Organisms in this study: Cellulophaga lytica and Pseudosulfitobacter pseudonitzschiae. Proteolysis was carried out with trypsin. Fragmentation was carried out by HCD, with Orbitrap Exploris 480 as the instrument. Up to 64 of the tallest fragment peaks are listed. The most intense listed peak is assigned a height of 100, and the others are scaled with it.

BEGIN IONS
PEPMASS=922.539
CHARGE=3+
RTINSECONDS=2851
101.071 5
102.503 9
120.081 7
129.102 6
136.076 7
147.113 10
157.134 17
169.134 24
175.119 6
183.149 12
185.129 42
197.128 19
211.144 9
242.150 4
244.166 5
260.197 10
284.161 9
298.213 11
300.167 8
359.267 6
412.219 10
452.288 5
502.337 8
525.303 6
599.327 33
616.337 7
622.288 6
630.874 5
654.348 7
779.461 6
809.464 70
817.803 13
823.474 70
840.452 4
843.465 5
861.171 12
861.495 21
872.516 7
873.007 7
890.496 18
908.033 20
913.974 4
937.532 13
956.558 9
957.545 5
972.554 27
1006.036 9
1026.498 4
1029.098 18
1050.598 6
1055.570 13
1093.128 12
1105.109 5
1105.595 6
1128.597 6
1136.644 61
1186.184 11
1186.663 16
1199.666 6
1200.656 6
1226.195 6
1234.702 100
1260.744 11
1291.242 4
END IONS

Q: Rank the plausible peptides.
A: ALIPVSQLEASVLFNRPSNSLAVVLK
P(correct): 0.99

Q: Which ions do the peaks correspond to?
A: 101.071 is Imm-Q, 120.081 is Imm-F, 129.102 is y1-H2O+, 147.113 is y1+, 157.134 is a2+, 169.134 is int(PV-CO), 183.149 is int(IP-CO), 185.129 is b2+, 197.128 is int(PV), 211.144 is int(IP), 242.150 is int(QL), 260.197 is y2+, 284.161 is int(PVS), 298.213 is b3+, 359.267 is y3+, 412.219 is int(PVSQ), 525.303 is int(PVSQL), 654.348 is int(PVSQLE), 779.461 is y14++, 823.474 is y23+++, 861.171 is y24+++, 861.495 is b16-NH3++, 872.516 is y16++, 908.033 is y17++, 972.554 is y18++, 1029.098 is y19++, 1093.128 is y20++, 1136.644 is y21++, 1186.184 is y22++, 1226.195 is y23-NH3++, 1234.702 is y23++, 1291.242 is y24++